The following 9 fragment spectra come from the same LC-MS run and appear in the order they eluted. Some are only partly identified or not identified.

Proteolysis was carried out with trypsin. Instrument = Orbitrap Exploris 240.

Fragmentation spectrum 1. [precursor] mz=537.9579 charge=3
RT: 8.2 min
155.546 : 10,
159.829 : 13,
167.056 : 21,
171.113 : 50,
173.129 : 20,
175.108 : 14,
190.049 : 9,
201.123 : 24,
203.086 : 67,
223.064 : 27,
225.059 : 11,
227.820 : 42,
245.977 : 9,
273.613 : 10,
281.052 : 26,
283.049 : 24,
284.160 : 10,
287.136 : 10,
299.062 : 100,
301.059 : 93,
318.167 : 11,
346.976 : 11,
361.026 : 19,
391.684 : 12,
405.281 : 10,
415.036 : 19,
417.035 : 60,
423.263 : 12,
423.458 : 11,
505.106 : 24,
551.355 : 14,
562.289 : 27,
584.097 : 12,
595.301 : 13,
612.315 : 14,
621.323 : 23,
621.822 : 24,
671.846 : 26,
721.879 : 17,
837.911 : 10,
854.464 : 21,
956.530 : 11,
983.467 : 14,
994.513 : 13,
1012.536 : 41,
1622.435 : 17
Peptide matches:
1) AVVTTQGTTSDKYIK (confidence 99%)
Peak assignments: 171.113 (b2), 1012.536 (y9), 562.289 (y10-NH3++), 671.846 (y12++), 621.822 (y11++ iso1), 621.323 (y11++), 854.464 (y7), 612.315 (y11-H2O++), 551.355 (y4), 994.513 (y9-H2O), 595.301 (b12++), 423.263 (y3), 287.136 (int TQG)

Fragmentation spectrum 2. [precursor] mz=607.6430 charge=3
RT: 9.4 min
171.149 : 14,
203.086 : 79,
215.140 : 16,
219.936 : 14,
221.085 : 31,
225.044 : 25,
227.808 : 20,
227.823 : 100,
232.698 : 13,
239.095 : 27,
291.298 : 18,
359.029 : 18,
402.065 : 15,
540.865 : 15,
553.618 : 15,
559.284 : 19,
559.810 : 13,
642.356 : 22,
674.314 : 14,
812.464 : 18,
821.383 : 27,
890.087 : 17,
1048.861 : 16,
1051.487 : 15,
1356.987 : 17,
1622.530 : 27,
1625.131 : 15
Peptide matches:
1) TVRGEVVASTFDESPAR (confidence 90%)
Peak assignments: 821.383 (y7), 642.356 (b6), 559.284 (y5), 812.464 (b8), 674.314 (y6)

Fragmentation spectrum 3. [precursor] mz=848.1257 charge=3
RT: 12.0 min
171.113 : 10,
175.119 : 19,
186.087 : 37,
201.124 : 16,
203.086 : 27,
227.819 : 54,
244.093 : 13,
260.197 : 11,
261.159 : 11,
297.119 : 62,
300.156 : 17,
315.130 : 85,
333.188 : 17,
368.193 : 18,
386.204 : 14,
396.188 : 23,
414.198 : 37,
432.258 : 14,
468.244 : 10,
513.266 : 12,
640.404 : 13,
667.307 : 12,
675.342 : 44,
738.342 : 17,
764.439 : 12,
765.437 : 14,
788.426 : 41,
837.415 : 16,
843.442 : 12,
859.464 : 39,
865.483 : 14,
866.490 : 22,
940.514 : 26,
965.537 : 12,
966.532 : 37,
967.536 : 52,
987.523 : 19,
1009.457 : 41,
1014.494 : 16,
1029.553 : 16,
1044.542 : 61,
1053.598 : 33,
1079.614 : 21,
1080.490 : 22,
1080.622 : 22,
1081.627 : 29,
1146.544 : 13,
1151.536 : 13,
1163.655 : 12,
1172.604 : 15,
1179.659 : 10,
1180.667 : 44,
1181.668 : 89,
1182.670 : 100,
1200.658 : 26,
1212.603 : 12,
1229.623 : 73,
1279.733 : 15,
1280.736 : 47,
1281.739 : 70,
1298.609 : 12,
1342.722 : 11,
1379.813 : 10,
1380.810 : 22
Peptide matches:
1) ADLLKVNGEIFIGQGQALNEVASR (confidence 99%)
Peak assignments: 1229.623 (y12), 1044.542 (y10), 675.342 (y6), 788.426 (y7), 859.464 (y8), 414.198 (int NGEI), 1053.598 (b10), 940.514 (b9), 1200.658 (b11), 175.119 (y1), 987.523 (y9), 333.188 (y3), 300.156 (b3), 1172.604 (y11), 432.258 (y4), 386.204 (y7-NH3++), 640.404 (b6), 1212.603 (y12-NH3)

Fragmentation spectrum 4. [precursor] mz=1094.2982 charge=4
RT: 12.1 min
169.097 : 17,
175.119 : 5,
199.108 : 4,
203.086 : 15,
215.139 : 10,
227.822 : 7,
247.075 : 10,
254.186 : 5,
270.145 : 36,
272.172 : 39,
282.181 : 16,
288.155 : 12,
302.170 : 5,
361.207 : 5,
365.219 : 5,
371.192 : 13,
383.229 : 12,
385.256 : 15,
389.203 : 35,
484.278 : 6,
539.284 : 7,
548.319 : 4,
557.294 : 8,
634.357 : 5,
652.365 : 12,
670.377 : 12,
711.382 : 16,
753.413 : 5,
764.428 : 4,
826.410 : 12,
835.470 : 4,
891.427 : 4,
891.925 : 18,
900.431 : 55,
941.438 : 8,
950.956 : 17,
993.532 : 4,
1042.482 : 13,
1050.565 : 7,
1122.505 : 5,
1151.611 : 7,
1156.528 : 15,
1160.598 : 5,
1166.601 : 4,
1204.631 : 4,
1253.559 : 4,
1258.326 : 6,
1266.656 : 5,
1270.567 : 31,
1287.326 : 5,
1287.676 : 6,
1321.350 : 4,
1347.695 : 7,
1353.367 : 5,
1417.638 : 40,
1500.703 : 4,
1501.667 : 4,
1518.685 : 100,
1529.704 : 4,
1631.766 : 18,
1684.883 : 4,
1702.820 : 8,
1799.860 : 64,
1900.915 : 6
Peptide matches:
1) MDAPTSYIQPESFDRISVVKGPQTVQYANTGSAATVIFER (confidence 60%)
Peak assignments: 247.075 (b2), 1151.611 (y11), 1050.565 (y10), 1160.598 (y22-NH3++), 175.119 (y1), 764.428 (y6), 835.470 (y7), 993.532 (y9)

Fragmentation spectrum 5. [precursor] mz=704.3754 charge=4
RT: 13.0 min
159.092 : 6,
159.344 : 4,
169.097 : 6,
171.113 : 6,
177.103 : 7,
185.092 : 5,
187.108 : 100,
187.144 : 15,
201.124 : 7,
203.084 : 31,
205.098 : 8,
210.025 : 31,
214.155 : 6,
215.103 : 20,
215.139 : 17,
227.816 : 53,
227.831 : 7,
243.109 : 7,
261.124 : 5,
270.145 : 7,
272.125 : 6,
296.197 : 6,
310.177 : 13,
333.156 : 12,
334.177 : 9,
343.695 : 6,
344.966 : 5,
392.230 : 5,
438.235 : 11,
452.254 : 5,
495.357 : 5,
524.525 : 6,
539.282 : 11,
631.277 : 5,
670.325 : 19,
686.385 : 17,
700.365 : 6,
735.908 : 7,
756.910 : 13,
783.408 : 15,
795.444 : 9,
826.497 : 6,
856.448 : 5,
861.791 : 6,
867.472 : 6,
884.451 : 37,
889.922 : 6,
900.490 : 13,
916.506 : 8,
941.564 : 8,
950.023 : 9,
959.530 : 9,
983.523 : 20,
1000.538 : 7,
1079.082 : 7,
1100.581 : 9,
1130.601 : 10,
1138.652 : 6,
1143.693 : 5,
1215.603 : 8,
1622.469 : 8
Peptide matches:
1) DVGFQLGLKDKQINQFVTIMTGAYK (confidence 90%)
Peak assignments: 187.108 (a2), 884.451 (y8), 983.523 (y9), 215.103 (b2), 670.325 (y6), 215.139 (int TI), 783.408 (y7), 187.144 (int TI-CO), 310.177 (y2), 900.490 (y24+++), 333.156 (int GFQ), 539.282 (y5), 438.235 (y4), 1130.601 (y10), 205.098 (int GF), 243.109 (int NQ), 201.124 (int VT), 270.145 (y5++), 177.103 (int GF-CO), 272.125 (b3), 867.472 (y23+++), 171.113 (int LG)

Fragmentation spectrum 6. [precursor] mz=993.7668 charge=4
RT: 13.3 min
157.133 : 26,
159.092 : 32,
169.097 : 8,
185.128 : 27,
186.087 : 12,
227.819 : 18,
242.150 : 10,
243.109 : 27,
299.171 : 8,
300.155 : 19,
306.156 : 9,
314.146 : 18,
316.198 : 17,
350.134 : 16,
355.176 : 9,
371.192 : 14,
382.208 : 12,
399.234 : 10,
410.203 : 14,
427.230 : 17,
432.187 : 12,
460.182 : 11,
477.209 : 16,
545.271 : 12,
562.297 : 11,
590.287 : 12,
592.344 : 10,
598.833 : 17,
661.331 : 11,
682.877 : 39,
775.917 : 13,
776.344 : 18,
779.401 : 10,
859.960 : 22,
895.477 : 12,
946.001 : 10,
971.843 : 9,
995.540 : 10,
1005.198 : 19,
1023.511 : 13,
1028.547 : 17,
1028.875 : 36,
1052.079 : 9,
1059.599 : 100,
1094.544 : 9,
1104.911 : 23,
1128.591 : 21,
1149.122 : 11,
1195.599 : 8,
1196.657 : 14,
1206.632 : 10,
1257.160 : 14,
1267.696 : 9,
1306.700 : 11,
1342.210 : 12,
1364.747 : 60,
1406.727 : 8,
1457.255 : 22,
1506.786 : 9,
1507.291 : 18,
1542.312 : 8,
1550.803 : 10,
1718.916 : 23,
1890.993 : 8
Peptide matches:
1) LAGGQYADIAVTEAVTDGHLVTAPAWPAHPAWLAQFVK (confidence 50%)
2) IAGGQYADIAVTEAVTDGHLVTAPAWPAHPAWLAQFVK (confidence 50%)
Mass alone cannot separate the I and L versions.
Peak assignments (top candidate): 1059.599 (y9), 1364.747 (y12), 682.877 (y12++), 1028.875 (y29+++ iso1), 159.092 (Imm-W), 243.109 (int GGQ), 185.128 (b2), 157.133 (a2), 1718.916 (y15), 859.960 (y15++), 300.155 (int ADI), 1507.291 (y28++ iso1), 314.146 (int AGGQ), 598.833 (y10++), 427.230 (b5), 1028.547 (y29+++), 350.134 (int YAD), 1196.657 (y10), 410.203 (b5-NH3), 371.192 (int ADIA), 1257.160 (y23++), 775.917 (y13++), 590.287 (b6), 895.477 (y16++), 186.087 (int GQ), 1342.210 (y25++), 661.331 (b7), 1306.700 (y24++), 562.297 (a6), 1149.122 (y21++), 242.150 (b3), 399.234 (a5), 592.344 (y5), 946.001 (y17++), 995.540 (y18++), 1206.632 (y22++), 306.156 (int PAH), 355.176 (int PAW), 1052.079 (y19++), 1267.696 (y11), 1506.786 (y28++), 971.843 (y27+++), 1406.727 (y26++), 169.097 (int AP), 299.171 (b4), 1890.993 (y17), 1542.312 (y29++)

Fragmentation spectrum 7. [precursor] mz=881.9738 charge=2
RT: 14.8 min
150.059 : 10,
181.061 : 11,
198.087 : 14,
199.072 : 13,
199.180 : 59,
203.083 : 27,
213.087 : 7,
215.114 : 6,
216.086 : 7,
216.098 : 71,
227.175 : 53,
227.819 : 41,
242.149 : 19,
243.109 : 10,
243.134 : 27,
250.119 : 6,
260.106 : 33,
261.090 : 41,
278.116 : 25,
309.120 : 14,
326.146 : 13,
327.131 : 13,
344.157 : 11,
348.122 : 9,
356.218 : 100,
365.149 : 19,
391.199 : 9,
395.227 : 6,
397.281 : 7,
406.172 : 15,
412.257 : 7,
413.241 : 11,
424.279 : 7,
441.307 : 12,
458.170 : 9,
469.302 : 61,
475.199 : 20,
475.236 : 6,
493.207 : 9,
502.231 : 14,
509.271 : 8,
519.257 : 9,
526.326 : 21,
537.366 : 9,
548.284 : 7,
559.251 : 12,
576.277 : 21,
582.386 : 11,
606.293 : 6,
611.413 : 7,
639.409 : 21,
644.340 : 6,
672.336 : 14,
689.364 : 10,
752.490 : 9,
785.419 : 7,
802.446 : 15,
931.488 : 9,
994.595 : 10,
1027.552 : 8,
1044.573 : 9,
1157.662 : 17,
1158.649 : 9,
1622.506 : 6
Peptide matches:
1) LIELIGLQNYIQSQM (confidence 99%)
Peak assignments: 356.218 (b3), 216.098 (int QS), 469.302 (b4), 199.180 (a2), 227.175 (b2), 261.090 (y2-NH3), 260.106 (y2-H2O), 243.134 (int IE), 278.116 (y2), 639.409 (b6), 475.199 (y4-H2O), 242.149 (int LQ), 365.149 (y3), 1157.662 (b10), 406.172 (int QNY), 198.087 (int QS-H2O), 326.146 (int QSQ-H2O), 441.307 (a4), 413.241 (int ELIG), 344.157 (int QSQ), 582.386 (b5), 994.595 (b9), 243.109 (int QN), 150.059 (y1), 752.490 (b7), 348.122 (y3-NH3), 391.199 (int NYI), 519.257 (int LQNY), 493.207 (y4), 397.281 (int LIGL), 412.257 (int IGLQ), 611.413 (a6), 215.114 (int QN-CO), 606.293 (y5)

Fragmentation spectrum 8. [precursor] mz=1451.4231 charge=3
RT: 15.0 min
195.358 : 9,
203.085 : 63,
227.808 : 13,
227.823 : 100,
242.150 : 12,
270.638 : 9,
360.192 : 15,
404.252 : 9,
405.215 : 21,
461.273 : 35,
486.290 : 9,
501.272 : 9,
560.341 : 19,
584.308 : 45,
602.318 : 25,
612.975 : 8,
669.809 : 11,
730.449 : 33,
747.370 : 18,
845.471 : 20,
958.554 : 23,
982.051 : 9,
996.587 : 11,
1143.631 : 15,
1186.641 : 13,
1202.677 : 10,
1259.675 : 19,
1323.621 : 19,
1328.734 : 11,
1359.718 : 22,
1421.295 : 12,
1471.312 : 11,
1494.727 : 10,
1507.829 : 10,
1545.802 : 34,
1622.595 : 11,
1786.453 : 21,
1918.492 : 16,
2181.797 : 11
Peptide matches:
1) QLYLTYTDENVATSVILGKQQLNTIWTDNAIDGLVGTGVK (confidence 90%)
Peak assignments: 461.273 (y5), 1545.802 (y15), 730.449 (y8), 602.318 (b5-NH3), 958.554 (y10), 1359.718 (y14), 405.215 (b3), 845.471 (y9), 1323.621 (b11-NH3), 560.341 (y6), 1143.631 (y12), 242.150 (b2), 1471.312 (y28++), 1494.727 (b13-H2O), 501.272 (b4-NH3), 404.252 (y4)

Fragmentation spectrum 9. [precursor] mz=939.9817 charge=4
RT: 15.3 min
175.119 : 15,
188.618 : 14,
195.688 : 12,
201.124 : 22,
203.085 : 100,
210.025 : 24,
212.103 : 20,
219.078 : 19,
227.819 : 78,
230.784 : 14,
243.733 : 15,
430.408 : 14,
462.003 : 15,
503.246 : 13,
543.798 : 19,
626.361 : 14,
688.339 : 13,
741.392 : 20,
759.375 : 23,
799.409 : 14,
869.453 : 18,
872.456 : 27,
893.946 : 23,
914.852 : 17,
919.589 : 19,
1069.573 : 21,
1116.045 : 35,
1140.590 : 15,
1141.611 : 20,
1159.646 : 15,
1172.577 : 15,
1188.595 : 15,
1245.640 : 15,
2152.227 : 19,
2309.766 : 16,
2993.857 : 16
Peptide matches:
1) AM(ox)LQDIAILTGATVISEEVGMSLEQASLQDLGTAHK (confidence 90%)
Peak assignments: 872.456 (b8), 759.375 (b7), 1069.573 (y10), 741.392 (y7), 219.078 (b2), 869.453 (y8), 1140.590 (y11), 799.409 (y15++), 626.361 (y6), 688.339 (b6)